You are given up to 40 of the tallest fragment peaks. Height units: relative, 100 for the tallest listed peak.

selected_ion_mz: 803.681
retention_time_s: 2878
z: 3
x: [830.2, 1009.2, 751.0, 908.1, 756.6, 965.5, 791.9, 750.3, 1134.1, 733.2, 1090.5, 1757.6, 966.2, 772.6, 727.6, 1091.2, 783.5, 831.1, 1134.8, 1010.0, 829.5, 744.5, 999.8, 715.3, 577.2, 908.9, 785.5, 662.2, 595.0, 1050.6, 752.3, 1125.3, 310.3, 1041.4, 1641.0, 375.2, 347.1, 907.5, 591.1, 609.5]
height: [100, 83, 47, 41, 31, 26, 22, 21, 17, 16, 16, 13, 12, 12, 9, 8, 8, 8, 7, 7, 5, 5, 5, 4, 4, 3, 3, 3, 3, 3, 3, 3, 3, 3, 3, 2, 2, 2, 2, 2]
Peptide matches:
1. AASYSDGVN(+0.98)GEMYAGAGRPDEYK (40%)
Precursor neutral mass: 2408.021 Da
Peak assignments:
| m/z | ion |
|---|---|
| 310.3 | y2 |
| 375.2 | b4-H2O |
| 577.2 | b6-H2O |
| 595.0 | b6 |
| 727.6 | y20+++ |
| 733.2 | b8-H2O |
| 756.6 | y21+++ |
| 772.6 | y14++ |
| 830.2 | y15++ |
| 908.1 | y17++ |
| 965.5 | y18++ |
| 999.8 | y19-H2O++ |
| 1009.2 | y19++ |
| 1041.4 | b21-H2O++ |
| 1050.6 | b21++ |
| 1090.5 | y20++ |
| 1134.1 | y21++ |
| 1757.6 | y16 |

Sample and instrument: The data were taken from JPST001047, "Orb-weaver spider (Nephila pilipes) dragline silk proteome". Sample organism: Nephila pilipes. Experimental condition: material: dragline silk. The peptides result from digestion with trypsin. Acquisition was done on LTQ Orbitrap. Fragments were measured at unit resolution, so match them within 0.5 m/z.